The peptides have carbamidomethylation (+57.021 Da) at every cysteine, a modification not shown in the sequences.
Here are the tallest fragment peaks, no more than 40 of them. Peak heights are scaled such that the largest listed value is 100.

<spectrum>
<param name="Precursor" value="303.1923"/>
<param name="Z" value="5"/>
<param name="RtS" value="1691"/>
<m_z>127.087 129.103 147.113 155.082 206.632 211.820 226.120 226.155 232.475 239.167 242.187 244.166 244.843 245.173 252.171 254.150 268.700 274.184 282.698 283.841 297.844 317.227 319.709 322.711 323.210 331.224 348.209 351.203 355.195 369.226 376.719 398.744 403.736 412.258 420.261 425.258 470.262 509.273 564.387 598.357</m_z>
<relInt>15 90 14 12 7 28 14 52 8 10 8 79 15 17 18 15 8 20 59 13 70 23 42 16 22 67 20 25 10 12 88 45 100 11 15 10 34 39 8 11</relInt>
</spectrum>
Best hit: KLPKPPVGPKPEPK - very high, 99%
Modifications: none; Formula: C72H122N18O17; Monoisotopic mass: 1510.9235 Da; Intensity explained: 56%; Bond coverage: 9 of 13
Peak identities:
* 147.113 = y1
* 244.166 = y2
* 470.262 = y4
* 598.357 = y5
* 348.209 = y6++
* 232.475 = y6+++
* 376.719 = y7++
* 242.187 = b2
* 564.387 = b5
* 282.698 = b5++
* 331.224 = b6++
* 129.103 = y1-H2O
* 226.155 = y2-H2O
* 355.195 = y3-H2O
* 274.184 = b5-NH3++
* 322.711 = b6-NH3++
* 254.150 = internal-PVG
* 323.210 = internal-PKP
* 351.203 = internal-PPVG
* 420.261 = internal-PKPP

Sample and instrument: The analysed material came from Homo sapiens. The method of fragmentation was HCD.